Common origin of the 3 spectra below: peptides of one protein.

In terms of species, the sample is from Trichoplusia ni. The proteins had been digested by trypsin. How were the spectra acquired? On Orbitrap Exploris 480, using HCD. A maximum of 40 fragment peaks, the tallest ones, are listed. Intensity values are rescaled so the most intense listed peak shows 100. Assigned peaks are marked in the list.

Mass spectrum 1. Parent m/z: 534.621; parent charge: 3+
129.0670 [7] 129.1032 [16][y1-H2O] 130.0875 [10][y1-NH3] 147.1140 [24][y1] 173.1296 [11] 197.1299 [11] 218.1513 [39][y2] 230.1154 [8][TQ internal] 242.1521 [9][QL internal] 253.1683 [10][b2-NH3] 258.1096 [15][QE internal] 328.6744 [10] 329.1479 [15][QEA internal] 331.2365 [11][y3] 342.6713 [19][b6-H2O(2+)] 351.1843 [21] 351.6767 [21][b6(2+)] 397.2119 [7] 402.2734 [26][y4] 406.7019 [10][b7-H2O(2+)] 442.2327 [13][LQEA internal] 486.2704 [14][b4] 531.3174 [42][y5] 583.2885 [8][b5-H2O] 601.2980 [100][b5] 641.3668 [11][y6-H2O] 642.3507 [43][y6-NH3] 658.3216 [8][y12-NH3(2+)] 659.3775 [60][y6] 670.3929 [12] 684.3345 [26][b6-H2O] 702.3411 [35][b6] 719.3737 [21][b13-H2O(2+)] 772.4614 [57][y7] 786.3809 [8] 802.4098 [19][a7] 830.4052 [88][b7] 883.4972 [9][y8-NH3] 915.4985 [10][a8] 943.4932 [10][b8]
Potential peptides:
#1 LRDTDTQLQEALAK, probability 0.99

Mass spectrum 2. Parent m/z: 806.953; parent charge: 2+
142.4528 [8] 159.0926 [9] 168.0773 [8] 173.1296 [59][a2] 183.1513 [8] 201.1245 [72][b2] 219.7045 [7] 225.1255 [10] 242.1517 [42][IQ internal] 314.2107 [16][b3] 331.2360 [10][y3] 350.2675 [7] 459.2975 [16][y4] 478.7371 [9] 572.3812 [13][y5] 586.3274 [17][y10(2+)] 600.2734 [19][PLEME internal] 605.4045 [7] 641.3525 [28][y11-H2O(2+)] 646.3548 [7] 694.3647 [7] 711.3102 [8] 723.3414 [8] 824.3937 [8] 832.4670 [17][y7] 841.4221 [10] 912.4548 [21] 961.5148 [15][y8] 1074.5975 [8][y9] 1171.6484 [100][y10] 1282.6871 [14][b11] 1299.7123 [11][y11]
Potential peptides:
#1 SIIQPLEMEIQALK, probability 0.99

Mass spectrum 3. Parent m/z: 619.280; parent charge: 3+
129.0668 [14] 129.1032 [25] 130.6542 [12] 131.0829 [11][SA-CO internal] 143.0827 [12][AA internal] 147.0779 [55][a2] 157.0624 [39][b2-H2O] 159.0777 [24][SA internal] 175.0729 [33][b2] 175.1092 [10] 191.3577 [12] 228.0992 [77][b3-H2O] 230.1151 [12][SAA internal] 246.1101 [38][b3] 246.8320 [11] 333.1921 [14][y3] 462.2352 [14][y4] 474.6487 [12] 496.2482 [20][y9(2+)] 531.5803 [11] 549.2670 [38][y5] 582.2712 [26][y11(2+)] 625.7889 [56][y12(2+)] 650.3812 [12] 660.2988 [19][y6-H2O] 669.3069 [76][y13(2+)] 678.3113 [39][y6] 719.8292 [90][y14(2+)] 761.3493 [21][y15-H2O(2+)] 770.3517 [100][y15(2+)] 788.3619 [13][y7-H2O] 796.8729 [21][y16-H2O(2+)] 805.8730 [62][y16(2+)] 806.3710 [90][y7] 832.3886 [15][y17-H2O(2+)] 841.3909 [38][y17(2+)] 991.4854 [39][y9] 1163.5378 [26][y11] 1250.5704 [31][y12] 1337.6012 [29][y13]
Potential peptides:
#1 SSAATTSSGDGKQESEASR, probability 0.99

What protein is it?
Rab GTPase-binding effector protein 1 isoform X1 (LOC113502180, A0A7E5WFD3).

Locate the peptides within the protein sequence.
SIIQPLEMEIQALK (167-180), LRDTDTQLQEALAK (183-196), SSAATTSSGDGKQESEASR (199-217).

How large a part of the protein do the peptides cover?
The covered part amounts to 47 of 585 residues (8%).